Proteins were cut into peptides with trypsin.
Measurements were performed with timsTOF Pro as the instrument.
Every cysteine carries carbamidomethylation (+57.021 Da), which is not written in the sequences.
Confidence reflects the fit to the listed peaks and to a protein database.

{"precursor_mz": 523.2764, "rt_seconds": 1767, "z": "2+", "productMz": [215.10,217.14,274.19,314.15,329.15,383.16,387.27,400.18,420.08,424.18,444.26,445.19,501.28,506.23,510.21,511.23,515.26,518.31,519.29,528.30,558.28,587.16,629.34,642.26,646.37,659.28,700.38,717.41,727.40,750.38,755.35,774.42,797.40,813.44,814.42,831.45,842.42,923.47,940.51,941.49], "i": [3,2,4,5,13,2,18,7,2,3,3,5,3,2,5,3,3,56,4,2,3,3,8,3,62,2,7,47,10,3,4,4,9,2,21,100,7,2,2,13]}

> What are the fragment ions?
y7 = 831.45 | y5 = 646.37 | y4 = 518.31 | y6 = 717.41 | y7-17 = 814.42 | y3 = 387.27 | b3 = 329.15 | y5-17 = 629.34 | b4 = 400.18 | y6-17 = 700.38 | int. NAQM = 445.19 | int. NAQ = 314.15 | y2 = 274.19 | b2 = 215.10 | y4-17 = 501.28 | b6-17 = 642.26 | b6 = 659.28

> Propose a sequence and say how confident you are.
{"DVNAQMIVR": "very strong"}

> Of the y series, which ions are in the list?
y2, y3, y4, y5, y6 and y7.

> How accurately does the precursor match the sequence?
theoretical_mz=523.2766; error=-0.4 ppm.

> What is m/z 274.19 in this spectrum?
m/z 274.19 is y2: the last 2 residues (VR), charge 1+.

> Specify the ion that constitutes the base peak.
The peak at m/z 831.45 is the ion y7, which here means the last 7 residues (NAQMIVR), charge 1+.